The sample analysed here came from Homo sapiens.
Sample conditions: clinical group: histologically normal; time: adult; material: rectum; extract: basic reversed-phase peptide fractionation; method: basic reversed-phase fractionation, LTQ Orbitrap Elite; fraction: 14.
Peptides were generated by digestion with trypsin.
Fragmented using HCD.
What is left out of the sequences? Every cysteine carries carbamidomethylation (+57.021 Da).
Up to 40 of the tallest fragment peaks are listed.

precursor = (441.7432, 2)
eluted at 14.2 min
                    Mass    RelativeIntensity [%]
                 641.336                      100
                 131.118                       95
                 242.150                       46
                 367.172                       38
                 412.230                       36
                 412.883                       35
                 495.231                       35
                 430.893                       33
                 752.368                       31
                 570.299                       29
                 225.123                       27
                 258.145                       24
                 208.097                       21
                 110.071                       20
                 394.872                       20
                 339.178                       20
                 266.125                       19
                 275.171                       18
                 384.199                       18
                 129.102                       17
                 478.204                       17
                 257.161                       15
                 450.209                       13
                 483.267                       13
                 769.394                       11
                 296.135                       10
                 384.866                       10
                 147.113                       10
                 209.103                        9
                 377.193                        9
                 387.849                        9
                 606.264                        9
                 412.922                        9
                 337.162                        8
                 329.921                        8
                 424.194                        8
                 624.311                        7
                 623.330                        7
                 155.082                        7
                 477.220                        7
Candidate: LQASAHQK, 99%
Elemental formula: C37H63N13O12
Calculated mass: 881.4719 Da
Error: -0.1 ppm
Matched intensity: 57%
Bond coverage: 7 of 7
Protein's organism: Homo sapiens
Measured neutral mass: 881.472 Da
Residues whose order the peaks leave open: none
Fragment matches: 110.071 (imm(H)) | 129.102 (y1-18) | 147.113 (y1) | 209.103 (int(AH)) | 225.123 (b2-17) | 242.150 (b2) | 257.161 (y2-18) | 258.145 (y2-17) | 266.125 (int(HQ)) | 275.171 (y2) | 296.135 (int(SAH)) | 337.162 (int(AHQ)) | 367.172 (int(ASAH)) | 412.230 (y3) | 424.194 (int(SAHQ)) | 483.267 (y4) | 570.299 (y5) | 623.330 (y6-18) | 624.311 (y6-17) | 641.336 (y6) | 752.368 (y7-17) | 769.394 (y7)